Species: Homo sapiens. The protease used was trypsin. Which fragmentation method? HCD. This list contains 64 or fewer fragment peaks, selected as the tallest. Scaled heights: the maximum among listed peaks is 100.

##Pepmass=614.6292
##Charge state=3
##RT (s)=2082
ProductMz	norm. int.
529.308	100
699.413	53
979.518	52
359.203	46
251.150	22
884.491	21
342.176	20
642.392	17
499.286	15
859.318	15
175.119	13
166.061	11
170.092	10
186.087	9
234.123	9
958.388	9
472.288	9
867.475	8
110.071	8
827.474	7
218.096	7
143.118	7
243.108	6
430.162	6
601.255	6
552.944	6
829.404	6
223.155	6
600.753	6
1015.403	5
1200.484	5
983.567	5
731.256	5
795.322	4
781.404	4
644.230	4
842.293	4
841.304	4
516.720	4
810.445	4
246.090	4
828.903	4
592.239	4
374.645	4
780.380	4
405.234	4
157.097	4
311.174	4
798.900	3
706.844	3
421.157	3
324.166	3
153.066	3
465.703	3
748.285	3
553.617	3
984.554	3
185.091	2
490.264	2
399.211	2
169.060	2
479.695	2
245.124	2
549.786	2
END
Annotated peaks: {"y1": 175.12, "y3": 359.20, "y4": 472.29, "y5": 529.31, "y6": 642.39, "y7": 699.41, "y8": 827.47, "y9": 884.49, "y10": 983.57, "y15++": 798.90, "b2": 246.09, "b5": 644.23, "b6": 731.26, "b7": 859.32, "b7++": 430.16, "b8": 958.39, "b8++": 479.70, "b9": 1015.40, "b11": 1200.48, "b11++": 600.75, "y2-NH3": 245.12, "y3-NH3": 342.18, "y8-NH3": 810.45, "y8-H2O++": 405.23, "y9-NH3": 867.48, "b7-CH4SO": 795.32, "b7-H2O": 841.30, "b7-NH3": 842.29, "b7-H2O++": 421.16, "b11-NH3++": 592.24, "a2": 218.10, "int(VG)": 157.10, "int(PS)": 185.09, "int(GQ)": 186.09, "int(GQG)": 243.11, "imm. H": 110.07, "b11++ iso1": 601.26}
Candidates, best first:
1. NMM(+15.99)NHSQVGQGIGIPSR 0.99
Calculated mass: 1840.8672 Da
Mass error: -0.8 ppm
Backbone bonds with an ion: 12 of 16
Protein match: CCR4-NOT transcription complex subunit 2 (CNOT2, Q9NZN8)
Position in protein: 138-154
Neutral mass: 1840.866 Da
Order not shown by the fragments: N1-M2, M3-H5, P15-S16